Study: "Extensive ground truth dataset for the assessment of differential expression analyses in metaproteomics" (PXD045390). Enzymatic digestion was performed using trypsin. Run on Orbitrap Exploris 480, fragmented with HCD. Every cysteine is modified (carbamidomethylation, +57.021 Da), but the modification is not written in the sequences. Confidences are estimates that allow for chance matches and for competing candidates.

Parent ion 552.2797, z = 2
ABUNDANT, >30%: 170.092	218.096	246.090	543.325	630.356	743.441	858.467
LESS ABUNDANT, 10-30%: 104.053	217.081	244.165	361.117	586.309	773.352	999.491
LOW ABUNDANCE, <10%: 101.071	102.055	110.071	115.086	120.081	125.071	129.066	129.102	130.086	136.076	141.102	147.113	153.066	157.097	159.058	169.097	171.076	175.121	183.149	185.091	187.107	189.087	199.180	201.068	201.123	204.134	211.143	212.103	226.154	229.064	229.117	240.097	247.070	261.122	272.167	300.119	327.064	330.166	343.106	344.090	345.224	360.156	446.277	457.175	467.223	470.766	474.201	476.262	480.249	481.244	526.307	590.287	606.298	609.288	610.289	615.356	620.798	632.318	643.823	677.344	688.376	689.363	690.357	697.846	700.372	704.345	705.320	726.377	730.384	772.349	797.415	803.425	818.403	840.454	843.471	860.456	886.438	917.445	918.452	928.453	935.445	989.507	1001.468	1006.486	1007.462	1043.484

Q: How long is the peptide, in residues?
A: 10 amino acid residues.

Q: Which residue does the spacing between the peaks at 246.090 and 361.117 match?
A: Observed 115.027, residue mass 115.027, matched to aspartate (D).

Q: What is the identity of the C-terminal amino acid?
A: It is arginine (R).

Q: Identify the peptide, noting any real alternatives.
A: {"NMDLSPTGIR": "confident, 99%"}

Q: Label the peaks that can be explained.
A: Imm-M = 104.05 | internal SP-CO = 157.10 | y1 = 175.12 | internal SP = 185.09 | internal LS = 201.12 | a2 = 218.10 | b2-NH3 = 229.06 | internal DL = 229.12 | b2 = 246.09 | y5++ = 272.17 | b3-H2O = 343.11 | b3-NH3 = 344.09 | y3 = 345.22 | internal MDL = 360.16 | b3 = 361.12 | y4 = 446.28 | b4-NH3 = 457.18 | b4 = 474.20 | y5 = 543.33 | y6 = 630.36 | y7 = 743.44 | y8-H2O = 840.45 | y8 = 858.47 | y9 = 989.51

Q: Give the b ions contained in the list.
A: b2, b3 and b4.

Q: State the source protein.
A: Methionine adenosyltransferase (metK, Q1MMC2, Rhizobium johnstonii), residues 357 to 366 (other genes whose proteins hold it: 6).

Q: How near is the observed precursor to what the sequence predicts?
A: Computed m/z 552.2793, giving +0.7 ppm error.